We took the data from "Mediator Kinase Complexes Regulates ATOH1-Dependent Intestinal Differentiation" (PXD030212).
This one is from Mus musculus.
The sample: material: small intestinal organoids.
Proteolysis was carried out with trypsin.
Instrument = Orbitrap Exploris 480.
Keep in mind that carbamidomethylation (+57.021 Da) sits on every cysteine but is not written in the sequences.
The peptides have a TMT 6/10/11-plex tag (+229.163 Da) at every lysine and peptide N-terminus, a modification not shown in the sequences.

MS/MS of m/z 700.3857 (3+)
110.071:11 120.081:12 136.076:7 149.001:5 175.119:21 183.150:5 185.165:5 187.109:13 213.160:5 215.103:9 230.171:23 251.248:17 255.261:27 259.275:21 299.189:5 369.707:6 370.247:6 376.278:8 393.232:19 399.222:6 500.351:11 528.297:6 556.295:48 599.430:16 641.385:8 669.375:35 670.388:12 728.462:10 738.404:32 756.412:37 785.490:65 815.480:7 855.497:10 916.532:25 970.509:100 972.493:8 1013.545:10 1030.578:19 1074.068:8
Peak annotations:
- y1 +R, 175.119
- y4 +LLV, 500.351
- y5 +V, 599.430
- y6 +E, 728.462
- y7 +G, 785.490
- y8 +M, 916.532
- y9 +N, 1030.578
- b1 +Y, 393.232
- b2 +Y, 556.295
- b3 +L, 669.375
- b4 +S, 756.412
- b5 +V, 855.497
- b6 +D, 970.509
- y3-17, 370.247
- y9-17, 1013.545
- b4-18, 738.404
- a2, 528.297
- a3, 641.385
- internal-VL-28, 185.165
- internal-SV, 187.109
- internal-VL, 213.160
- internal-VD, 215.103
- internal-GEVL, 399.222
- imm(Y), 136.076
- cleaved tag, 230.171
Candidate sequences:
1. YYLSVDVNMGEVLLVR 99%
PTMs: only the fixed ones
Error: +0.8 ppm
Share of listed intensity explained: 78%
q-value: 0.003
Source protein: Dihydrolipoyllysine-residue acetyltransferase component of pyruvate dehydrogenase complex, mitochondrial (Dlat, Q8BMF4)
Location: 441-456
Protein's organism: Mus musculus